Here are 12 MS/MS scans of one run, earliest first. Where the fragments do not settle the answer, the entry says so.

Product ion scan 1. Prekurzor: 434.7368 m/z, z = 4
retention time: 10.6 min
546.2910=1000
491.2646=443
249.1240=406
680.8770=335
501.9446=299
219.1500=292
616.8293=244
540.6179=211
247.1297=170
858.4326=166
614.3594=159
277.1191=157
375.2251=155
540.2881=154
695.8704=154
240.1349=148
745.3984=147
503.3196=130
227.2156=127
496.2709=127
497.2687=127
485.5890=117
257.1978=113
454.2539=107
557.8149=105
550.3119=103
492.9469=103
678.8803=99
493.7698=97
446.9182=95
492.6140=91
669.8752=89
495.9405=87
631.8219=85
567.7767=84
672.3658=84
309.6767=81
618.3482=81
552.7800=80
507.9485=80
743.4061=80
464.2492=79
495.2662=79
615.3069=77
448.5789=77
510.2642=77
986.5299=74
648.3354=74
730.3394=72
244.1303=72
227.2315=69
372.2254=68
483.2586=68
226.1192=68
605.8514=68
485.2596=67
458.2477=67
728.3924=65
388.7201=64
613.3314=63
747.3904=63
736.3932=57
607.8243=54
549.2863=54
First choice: not identified

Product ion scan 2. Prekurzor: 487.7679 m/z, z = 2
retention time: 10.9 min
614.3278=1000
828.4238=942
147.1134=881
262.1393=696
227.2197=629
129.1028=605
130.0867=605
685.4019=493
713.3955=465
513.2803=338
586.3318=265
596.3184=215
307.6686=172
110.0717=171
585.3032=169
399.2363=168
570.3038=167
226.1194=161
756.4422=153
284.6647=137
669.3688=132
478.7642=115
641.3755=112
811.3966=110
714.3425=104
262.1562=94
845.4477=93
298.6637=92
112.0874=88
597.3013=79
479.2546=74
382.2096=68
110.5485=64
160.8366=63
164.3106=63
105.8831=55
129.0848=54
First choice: RIENTVDK
Estimated confidence: 0.85
Other contenders: none
Elemental formula: C40H71N13O15; Calculated monoisotopic mass: 973.5193 Da
Identified fragments: 147.1134 -> y(1); 262.1393 -> y(2); 399.2363 -> b(3); 513.2803 -> b(4); 614.3278 -> b(5); 307.6686 -> b(5)++; 713.3955 -> b(6); 828.4238 -> b(7); 129.1028 -> y(1)-H2O; 130.0867 -> y(1)-NH3; 382.2096 -> b(3)-NH3; 596.3184 -> b(5)-H2O; 597.3013 -> b(5)-NH3; 298.6637 -> b(5)-H2O++; 811.3966 -> b(7)-NH3; 586.3318 -> a(5); 685.4019 -> a(6); 478.7642 -> p-H2O++; 479.2546 -> p-NH3++; 112.0874 -> immonium R-NH3

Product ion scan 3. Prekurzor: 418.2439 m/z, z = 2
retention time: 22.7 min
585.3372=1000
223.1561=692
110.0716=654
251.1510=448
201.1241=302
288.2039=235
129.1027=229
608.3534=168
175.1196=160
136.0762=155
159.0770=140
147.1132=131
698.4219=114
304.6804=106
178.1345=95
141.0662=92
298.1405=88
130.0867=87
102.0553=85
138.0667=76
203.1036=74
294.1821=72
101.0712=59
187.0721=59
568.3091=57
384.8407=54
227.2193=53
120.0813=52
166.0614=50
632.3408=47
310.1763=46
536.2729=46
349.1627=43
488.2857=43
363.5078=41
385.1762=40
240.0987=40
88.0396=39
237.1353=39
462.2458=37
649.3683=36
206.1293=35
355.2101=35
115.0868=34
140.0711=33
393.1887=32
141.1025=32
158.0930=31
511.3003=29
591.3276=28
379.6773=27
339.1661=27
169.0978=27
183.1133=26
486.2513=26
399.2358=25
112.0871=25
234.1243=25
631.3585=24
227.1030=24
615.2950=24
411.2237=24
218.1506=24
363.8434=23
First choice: HLPAEIR
Estimated confidence: 0.80
Other contenders: none
Identified fragments: 175.1196 -> y(1); 288.2039 -> y(2); 488.2857 -> y(4); 585.3372 -> y(5); 698.4219 -> y(6); 251.1510 -> b(2); 158.0930 -> y(1)-NH3; 399.2358 -> y(3)-H2O; 568.3091 -> y(5)-NH3; 223.1561 -> a(2); 141.1025 -> internal PA-CO; 169.0978 -> internal PA; 298.1405 -> internal PAE; 411.2237 -> internal LPAE; 102.0553 -> immonium E; 110.0716 -> immonium H; 112.0871 -> immonium R-NH3

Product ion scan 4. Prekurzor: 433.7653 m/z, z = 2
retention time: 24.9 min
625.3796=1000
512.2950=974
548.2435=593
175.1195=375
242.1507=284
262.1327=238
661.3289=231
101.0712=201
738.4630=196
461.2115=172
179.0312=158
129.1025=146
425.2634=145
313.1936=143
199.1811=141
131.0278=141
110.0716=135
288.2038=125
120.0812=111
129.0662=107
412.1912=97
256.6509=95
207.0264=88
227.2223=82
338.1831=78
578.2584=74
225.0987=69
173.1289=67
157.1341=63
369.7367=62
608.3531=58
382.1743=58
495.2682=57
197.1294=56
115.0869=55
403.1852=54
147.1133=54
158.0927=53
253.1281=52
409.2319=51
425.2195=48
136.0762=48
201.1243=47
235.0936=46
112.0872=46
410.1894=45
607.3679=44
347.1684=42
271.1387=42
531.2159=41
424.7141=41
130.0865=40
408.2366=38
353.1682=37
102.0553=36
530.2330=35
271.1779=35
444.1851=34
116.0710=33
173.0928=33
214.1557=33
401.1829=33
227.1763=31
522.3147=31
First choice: GAIISHIR
Estimated confidence: 0.95
Other contenders: none
Elemental formula: C38H67N13O10; Calculated monoisotopic mass: 865.5134 Da
Identified fragments: 175.1195 -> y(1); 288.2038 -> y(2); 425.2634 -> y(3); 512.2950 -> y(4); 256.6509 -> y(4)++; 625.3796 -> y(5); 313.1936 -> y(5)++; 738.4630 -> y(6); 369.7367 -> y(6)++; 129.0662 -> b(2); 242.1507 -> b(3); 158.0927 -> y(1)-NH3; 271.1779 -> y(2)-NH3; 408.2366 -> y(3)-NH3; 495.2682 -> y(4)-NH3; 607.3679 -> y(5)-H2O; 608.3531 -> y(5)-NH3; 101.0712 -> a(2); 214.1557 -> a(3); 173.1289 -> internal IS-CO; 199.1811 -> internal II-CO; 201.1243 -> internal IS; 225.0987 -> internal SH; 227.1763 -> internal II; 338.1831 -> internal ISH; 110.0716 -> immonium H; 112.0872 -> immonium R-NH3

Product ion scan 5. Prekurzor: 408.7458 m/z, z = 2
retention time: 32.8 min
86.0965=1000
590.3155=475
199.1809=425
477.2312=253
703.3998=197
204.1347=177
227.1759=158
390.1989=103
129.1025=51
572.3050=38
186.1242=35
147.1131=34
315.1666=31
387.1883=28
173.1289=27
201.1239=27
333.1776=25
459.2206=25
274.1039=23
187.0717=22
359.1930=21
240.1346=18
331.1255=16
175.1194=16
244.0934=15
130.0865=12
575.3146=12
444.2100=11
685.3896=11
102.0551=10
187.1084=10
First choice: ILLSGEGK
Estimated confidence: 0.99
Other contenders: none
Elemental formula: C36H65N9O12; Calculated monoisotopic mass: 815.4753 Da
Identified fragments: 147.1131 -> y(1); 204.1347 -> y(2); 333.1776 -> y(3); 390.1989 -> y(4); 477.2312 -> y(5); 590.3155 -> y(6); 703.3998 -> y(7); 227.1759 -> b(2); 129.1025 -> y(1)-H2O; 130.0865 -> y(1)-NH3; 186.1242 -> y(2)-H2O; 187.1084 -> y(2)-NH3; 315.1666 -> y(3)-H2O; 459.2206 -> y(5)-H2O; 572.3050 -> y(6)-H2O; 685.3896 -> y(7)-H2O; 199.1809 -> a(2); 173.1289 -> internal LS-CO; 187.0717 -> internal GE; 201.1239 -> internal LS; 244.0934 -> internal GEG; 274.1039 -> internal SGE; 331.1255 -> internal SGEG; 387.1883 -> internal LSGE; 86.0965 -> immonium L/I; 102.0551 -> immonium E

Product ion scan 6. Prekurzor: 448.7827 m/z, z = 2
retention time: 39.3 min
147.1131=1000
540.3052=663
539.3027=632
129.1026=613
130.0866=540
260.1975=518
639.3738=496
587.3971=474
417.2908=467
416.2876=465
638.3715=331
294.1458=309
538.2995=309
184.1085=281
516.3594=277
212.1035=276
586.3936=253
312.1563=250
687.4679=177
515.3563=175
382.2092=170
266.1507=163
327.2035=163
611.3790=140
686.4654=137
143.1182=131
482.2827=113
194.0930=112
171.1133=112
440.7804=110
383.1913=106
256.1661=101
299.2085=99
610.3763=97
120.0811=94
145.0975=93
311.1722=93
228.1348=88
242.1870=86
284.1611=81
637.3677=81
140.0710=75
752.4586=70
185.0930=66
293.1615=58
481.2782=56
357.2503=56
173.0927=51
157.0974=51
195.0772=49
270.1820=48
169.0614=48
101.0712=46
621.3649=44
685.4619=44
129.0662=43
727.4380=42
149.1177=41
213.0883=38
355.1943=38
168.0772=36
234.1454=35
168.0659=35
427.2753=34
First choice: no peptide assigned

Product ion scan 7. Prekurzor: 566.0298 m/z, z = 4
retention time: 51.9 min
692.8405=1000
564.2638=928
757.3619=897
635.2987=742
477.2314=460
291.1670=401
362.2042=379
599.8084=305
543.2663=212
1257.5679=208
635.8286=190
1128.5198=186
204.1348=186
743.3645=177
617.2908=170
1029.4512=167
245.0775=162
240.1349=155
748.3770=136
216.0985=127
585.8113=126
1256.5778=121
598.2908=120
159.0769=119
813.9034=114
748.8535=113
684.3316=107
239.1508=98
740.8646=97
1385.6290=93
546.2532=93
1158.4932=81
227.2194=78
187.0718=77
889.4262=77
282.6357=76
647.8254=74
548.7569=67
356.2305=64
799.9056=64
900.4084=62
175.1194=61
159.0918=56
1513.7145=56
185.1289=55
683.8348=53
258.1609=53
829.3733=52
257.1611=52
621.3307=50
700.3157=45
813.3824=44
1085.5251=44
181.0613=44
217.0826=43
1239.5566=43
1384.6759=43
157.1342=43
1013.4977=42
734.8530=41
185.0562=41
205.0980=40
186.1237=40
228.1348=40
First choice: not identified

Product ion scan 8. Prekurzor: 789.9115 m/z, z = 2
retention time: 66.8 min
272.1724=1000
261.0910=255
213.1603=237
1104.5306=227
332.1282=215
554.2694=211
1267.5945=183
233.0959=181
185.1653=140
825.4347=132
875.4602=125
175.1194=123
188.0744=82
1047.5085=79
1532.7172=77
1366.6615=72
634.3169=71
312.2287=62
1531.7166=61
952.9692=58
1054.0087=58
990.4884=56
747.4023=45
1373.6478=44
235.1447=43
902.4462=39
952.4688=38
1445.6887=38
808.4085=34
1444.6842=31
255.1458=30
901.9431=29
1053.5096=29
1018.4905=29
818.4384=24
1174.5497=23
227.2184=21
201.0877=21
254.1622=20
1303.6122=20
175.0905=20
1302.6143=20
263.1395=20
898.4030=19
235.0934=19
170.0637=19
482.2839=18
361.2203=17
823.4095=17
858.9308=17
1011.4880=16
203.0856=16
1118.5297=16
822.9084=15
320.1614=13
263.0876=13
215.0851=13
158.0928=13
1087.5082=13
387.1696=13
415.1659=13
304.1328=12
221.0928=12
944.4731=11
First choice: no reliable match

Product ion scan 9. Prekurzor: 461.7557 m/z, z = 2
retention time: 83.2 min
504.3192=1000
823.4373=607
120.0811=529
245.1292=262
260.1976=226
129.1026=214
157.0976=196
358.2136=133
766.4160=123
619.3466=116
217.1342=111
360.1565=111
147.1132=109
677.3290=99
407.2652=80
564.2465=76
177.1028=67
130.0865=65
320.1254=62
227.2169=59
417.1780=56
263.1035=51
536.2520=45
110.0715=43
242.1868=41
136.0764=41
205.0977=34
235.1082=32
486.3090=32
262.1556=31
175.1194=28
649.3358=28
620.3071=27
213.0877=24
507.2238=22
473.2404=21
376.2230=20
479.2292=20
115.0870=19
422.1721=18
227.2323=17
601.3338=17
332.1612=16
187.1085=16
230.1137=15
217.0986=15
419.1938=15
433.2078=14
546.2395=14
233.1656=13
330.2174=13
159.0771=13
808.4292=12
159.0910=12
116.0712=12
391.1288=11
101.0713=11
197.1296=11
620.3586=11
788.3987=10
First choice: VGFDPFLK
Estimated confidence: 0.99
Other contenders: none
Elemental formula: C46H67N9O11; Calculated monoisotopic mass: 921.4960 Da
Identified fragments: 147.1132 -> y(1); 260.1976 -> y(2); 407.2652 -> y(3); 504.3192 -> y(4); 619.3466 -> y(5); 766.4160 -> y(6); 823.4373 -> y(7); 157.0976 -> b(2); 419.1938 -> b(4); 130.0865 -> y(1)-NH3; 242.1868 -> y(2)-H2O; 486.3090 -> y(4)-H2O; 601.3338 -> y(5)-H2O; 129.1026 -> a(2); 177.1028 -> internal GF-CO; 205.0977 -> internal GF; 213.0877 -> internal DP; 217.1342 -> internal PF-CO; 235.1082 -> internal FD-CO; 245.1292 -> internal PF; 263.1035 -> internal FD; 320.1254 -> internal GFD; 358.2136 -> internal PFL; 360.1565 -> internal FDP; 417.1780 -> internal GFDP; 473.2404 -> internal DPFL; 507.2238 -> internal FDPF; 120.0811 -> immonium F

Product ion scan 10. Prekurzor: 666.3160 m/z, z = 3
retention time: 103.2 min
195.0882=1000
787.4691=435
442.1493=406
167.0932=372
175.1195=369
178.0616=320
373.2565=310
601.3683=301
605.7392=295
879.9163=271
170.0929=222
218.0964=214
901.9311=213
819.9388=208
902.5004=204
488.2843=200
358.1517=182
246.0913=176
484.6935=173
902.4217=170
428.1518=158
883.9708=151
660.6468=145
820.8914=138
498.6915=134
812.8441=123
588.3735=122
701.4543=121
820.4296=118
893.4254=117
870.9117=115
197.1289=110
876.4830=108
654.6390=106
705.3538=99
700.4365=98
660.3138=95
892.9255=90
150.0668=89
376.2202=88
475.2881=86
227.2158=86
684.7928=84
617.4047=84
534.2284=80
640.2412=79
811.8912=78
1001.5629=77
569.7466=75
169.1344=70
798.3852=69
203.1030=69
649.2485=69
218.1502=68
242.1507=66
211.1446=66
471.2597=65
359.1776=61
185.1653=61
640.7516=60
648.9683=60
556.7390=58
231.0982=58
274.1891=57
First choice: unknown

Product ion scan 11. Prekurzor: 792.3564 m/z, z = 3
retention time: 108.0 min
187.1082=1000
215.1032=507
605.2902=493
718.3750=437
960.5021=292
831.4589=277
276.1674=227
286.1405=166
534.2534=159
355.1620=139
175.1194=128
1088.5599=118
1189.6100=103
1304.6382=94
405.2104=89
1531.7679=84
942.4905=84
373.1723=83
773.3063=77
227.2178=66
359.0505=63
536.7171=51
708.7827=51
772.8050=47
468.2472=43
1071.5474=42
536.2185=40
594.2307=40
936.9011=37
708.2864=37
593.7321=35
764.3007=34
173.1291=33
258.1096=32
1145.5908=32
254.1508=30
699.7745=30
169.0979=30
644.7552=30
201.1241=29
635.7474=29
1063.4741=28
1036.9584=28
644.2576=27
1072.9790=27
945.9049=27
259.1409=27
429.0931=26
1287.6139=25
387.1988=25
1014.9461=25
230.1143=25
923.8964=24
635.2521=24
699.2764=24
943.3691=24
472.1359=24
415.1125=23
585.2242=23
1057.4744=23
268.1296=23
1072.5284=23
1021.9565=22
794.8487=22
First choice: not identified

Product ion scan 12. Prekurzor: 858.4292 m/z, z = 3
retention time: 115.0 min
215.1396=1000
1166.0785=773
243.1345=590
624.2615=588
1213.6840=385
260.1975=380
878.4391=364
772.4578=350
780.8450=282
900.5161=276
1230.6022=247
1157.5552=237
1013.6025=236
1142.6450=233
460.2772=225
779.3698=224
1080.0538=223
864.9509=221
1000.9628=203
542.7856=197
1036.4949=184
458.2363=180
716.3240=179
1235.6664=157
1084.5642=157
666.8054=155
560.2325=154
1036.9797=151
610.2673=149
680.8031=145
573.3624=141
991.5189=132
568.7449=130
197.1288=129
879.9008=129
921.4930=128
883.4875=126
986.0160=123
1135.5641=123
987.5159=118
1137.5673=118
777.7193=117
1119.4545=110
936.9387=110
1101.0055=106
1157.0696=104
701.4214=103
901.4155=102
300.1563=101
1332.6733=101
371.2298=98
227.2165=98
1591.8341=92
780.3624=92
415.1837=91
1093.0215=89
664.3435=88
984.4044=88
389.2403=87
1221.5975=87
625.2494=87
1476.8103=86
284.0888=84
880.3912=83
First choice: unassigned

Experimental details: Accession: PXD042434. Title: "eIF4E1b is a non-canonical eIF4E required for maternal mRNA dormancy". Sample from Danio rerio. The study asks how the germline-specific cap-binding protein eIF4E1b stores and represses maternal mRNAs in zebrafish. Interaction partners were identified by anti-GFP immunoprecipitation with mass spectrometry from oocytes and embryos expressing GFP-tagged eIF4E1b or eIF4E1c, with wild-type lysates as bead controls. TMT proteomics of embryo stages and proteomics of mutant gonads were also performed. The peptides come from proteins digested with trypsin. Fragmentation was done with HCD.